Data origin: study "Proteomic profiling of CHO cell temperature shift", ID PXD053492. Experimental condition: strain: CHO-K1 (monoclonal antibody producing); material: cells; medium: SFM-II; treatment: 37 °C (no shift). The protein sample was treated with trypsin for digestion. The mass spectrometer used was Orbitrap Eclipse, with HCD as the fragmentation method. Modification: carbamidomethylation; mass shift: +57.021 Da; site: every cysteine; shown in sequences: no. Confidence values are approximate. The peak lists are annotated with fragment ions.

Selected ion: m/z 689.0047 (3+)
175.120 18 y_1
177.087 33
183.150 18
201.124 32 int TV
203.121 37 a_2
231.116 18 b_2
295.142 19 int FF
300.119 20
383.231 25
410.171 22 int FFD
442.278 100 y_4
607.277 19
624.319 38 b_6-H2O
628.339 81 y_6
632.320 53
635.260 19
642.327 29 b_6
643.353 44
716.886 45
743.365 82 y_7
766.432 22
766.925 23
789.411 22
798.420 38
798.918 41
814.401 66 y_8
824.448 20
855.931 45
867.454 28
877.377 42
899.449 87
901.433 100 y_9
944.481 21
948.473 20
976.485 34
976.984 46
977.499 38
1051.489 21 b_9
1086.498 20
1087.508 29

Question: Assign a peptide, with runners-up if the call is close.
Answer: MVNPTVFFDISADGEPLGR 0.99

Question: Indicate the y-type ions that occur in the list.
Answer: y1, y4, y6, y7, y8 and y9.

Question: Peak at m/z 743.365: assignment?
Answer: Ion y_7 is the peak at m/z 743.365: the last 7 residues (DGEPLGR), charge 1+.

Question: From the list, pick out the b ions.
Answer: b2, b6 and b9.

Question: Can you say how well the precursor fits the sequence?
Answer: The calculated m/z comes out at 689.0068, for an error of -3.1 ppm.